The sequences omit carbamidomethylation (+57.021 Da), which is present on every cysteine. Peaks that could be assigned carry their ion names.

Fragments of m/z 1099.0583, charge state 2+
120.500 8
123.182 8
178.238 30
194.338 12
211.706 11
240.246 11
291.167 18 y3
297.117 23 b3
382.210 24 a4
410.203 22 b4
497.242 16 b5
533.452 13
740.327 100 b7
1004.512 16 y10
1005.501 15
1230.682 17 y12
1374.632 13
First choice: [-17.0265]-QANISNEVQILTNELNAASGK (prob. 0.90)
Modified residues: cyclisation to pyroglutamate on the N-terminus; Calculated mass: 2196.1022 Da; Explained intensity: 66%; Bonds covered: 7 of 20; Measured neutral mass: 2196.102 Da; Order not shown by the fragments: Q1-N3, N6-E7, V8-Q9, T12-A18, S19-K21

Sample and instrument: The study covers Spodoptera frugiperda and Trichoplusia ni. The sample: strain: High Five; material: cells; extract: tryptic peptides, high pH reversed-phase prefractionated; method: MaxQuant Andromeda peak list, HCD FTMS. Cleavage enzyme: trypsin. Fragment peaks have been charge-reduced to 1+ wherever their charge could be determined.